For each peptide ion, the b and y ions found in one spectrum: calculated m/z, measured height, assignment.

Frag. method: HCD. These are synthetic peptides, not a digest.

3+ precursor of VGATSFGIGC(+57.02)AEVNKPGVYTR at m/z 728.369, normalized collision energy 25
(157.097 26) (b(2))
(175.119 17) (y(1))
(228.134 30) (b(3))
(329.182 22) (b(4))
(563.282 8) (b(6))
(620.304 12) (b(7))
(692.373 29) (y(6))
(697.348 20) (y(12)^2+)
(725.859 73) (y(13)^2+)
(782.401 20) (y(14)^2+)
(810.912 100) (y(15)^2+)
(884.446 68) (y(16)^2+)
(927.962 76) (y(17)^2+)
(978.486 79) (y(18)^2+)
(1014.004 16) (y(19)^2+)
(1042.515 33) (y(20)^2+)

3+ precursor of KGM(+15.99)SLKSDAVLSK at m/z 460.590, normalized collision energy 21
(147.113 16) (y(1))
(234.145 19) (y(2))
(331.189 5) (b(6)^2+)
(347.229 9) (y(3))
(360.200 13) (y(7)^2+)
(374.705 7) (b(7)^2+)
(420.191 3) (b(4))
(424.248 6) (y(8)^2+)
(432.218 22) (b(8)^2+)
(446.297 8) (y(4))
(467.737 7) (b(9)^2+)
(480.790 2) (y(9)^2+)
(517.334 17) (y(5))
(533.275 24) (b(5))
(573.813 13) (b(11)^2+)
(597.824 3) (y(11)^2+)
(617.329 14) (b(12)^2+)
(626.334 100) (y(12)^2+)
(632.361 11) (y(6))
(661.370 12) (b(6))
(719.393 35) (y(7))
(847.488 3) (y(8))

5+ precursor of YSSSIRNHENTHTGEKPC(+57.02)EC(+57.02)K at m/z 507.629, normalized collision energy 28
(147.113 12) (y(1))
(251.103 63) (b(2))
(307.143 49) (y(2))
(347.138 79) (y(5)^2+)
(411.186 10) (y(6)^2+)
(415.850 16) (y(10)^3+)
(449.532 6) (y(11)^3+)
(476.220 10) (b(12)^3+)
(487.547 13) (y(12)^3+)
(504.218 93) (y(8)^2+)
(530.561 10) (y(13)^3+)
(554.742 95) (y(9)^2+)
(614.262 12) (y(15)^3+)
(623.271 38) (y(10)^2+)
(673.795 21) (y(11)^2+)
(693.269 100) (y(5))
(703.990 14) (y(17)^3+)
(730.816 41) (y(12)^2+)
(733.001 56) (y(18)^3+)
(762.011 20) (y(19)^3+)
(795.338 16) (y(13)^2+)
(821.364 10) (y(6))
(1007.428 11) (y(8))
(1108.476 10) (y(9))

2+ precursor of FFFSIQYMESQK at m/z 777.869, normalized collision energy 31
(147.113 8) (y(1))
(275.171 7) (y(2))
(295.144 100) (b(2))
(362.203 34) (y(3))
(442.213 12) (b(3))
(457.208 1) (y(7)^2+)
(491.246 25) (y(4))
(513.750 2) (y(8)^2+)
(529.245 9) (b(4))
(622.286 39) (y(5))
(785.350 58) (y(6))
(913.408 59) (y(7))
(933.451 1) (b(7))
(1026.492 32) (y(8))
(1113.525 65) (y(9))
(1260.593 63) (y(10))
(1407.661 2) (y(11))

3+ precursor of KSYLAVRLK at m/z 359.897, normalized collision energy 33
(147.113 28) (y(1))
(216.134 5) (b(2))
(260.197 9) (y(2))
(293.705 5) (y(5)^2+)
(350.247 5) (y(6)^2+)
(379.198 10) (b(3))
(416.298 15) (y(3))
(431.779 3) (y(7)^2+)
(492.282 4) (b(4))
(515.366 42) (y(4))
(586.404 100) (y(5))
(699.488 72) (y(6))

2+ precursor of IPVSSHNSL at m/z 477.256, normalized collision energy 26
(110.071 1) (Imm-H)
(132.102 2) (y(1))
(211.144 7) (b(2))
(219.134 4) (y(2))
(310.213 2) (b(3))
(311.171 1) (b(6)^2+)
(333.177 1) (y(3))
(368.193 4) (b(7)^2+)
(372.188 1) (y(7)^2+)
(397.245 1) (b(4))
(411.709 15) (b(8)^2+)
(420.714 100) (y(8)^2+)
(470.236 2) (y(4))
(557.268 2) (y(5))
(621.336 1) (b(6))
(644.300 15) (y(6))
(735.378 1) (b(7))
(743.368 15) (y(7))
(822.410 1) (b(8))
(840.421 20) (y(8))

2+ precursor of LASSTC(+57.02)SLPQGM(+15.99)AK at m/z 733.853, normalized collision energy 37
(147.113 5) (y(1))
(185.128 35) (b(2))
(218.150 6) (y(2))
(272.160 9) (b(3))
(365.185 5) (y(3))
(422.207 24) (y(4))
(424.221 3) (y(8)^2+)
(460.240 1) (b(5))
(550.265 4) (y(5))
(598.276 1) (y(11)^2+)
(620.271 1) (b(6))
(647.318 100) (y(6))
(760.402 11) (y(7))
(847.434 14) (y(8))
(1007.465 9) (y(9))
(1108.513 3) (y(10))
(1195.545 2) (y(11))
(1282.577 3) (y(12))

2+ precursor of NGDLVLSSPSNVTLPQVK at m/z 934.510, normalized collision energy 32
(147.113 11) (y(1))
(172.072 33) (b(2))
(246.181 7) (y(2))
(287.099 57) (b(3))
(400.183 52) (b(4))
(471.293 100) (y(4))
(499.251 15) (b(5))
(584.377 8) (y(5))
(612.335 6) (b(6))
(685.424 15) (y(6))
(784.493 5) (y(7))
(1082.620 28) (y(10))
(1169.652 12) (y(11))
(1256.684 23) (y(12))
(1369.769 25) (y(13))
(1468.837 8) (y(14))

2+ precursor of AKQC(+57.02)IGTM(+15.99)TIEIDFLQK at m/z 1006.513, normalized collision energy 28
(147.113 14) (y(1))
(200.139 46) (b(2))
(275.171 22) (y(2))
(328.198 19) (b(3))
(388.255 24) (y(3))
(535.324 60) (y(4))
(601.313 45) (b(5))
(650.351 66) (y(5))
(892.477 57) (y(7))
(906.947 60) (y(15)^2+)
(1007.465 100) (b(9))
(1120.549 19) (b(10))
(1249.592 18) (b(11))
(1362.676 16) (b(12))
(1411.714 75) (y(12))
(1684.828 16) (y(14))

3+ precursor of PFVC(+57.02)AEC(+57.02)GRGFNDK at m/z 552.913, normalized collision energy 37
(147.113 65) (y(1))
(245.128 100) (b(2))
(262.140 24) (y(2))
(344.197 8) (b(3))
(376.183 7) (y(3))
(504.228 6) (b(4))
(523.251 6) (y(4))
(541.738 5) (y(9)^2+)
(577.256 20) (y(10)^2+)
(580.273 15) (y(5))
(657.272 95) (y(11)^2+)
(706.806 36) (y(12)^2+)
(780.340 7) (y(13)^2+)
(793.395 26) (y(7))
(953.426 52) (y(8))
(1082.468 45) (y(9))
(1153.505 65) (y(10))
(1313.536 47) (y(11))

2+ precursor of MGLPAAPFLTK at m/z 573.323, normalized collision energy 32
(147.113 3) (y(1))
(189.069 40) (b(2))
(248.160 6) (y(2))
(302.153 16) (b(3))
(338.705 1) (y(6)^2+)
(361.245 3) (y(3))
(399.206 1) (b(4))
(422.750 100) (y(8)^2+)
(470.243 1) (b(5))
(479.292 3) (y(9)^2+)
(508.313 1) (y(4))
(541.280 1) (b(6))
(605.366 31) (y(5))
(676.403 22) (y(6))
(747.440 22) (y(7))
(785.401 1) (b(8))
(844.493 71) (y(8))
(957.577 1) (y(9))
(1014.598 5) (y(10))

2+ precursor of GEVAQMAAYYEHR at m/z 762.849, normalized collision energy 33
(175.119 62) (y(1))
(187.071 50) (b(2))
(286.140 51) (b(3))
(312.178 14) (y(2))
(357.177 14) (b(4))
(441.220 9) (y(3))
(604.284 14) (y(4))
(767.347 34) (y(5))
(838.384 59) (y(6))
(909.421 100) (y(7))
(1040.462 83) (y(8))
(1168.520 28) (y(9))
(1239.557 25) (y(10))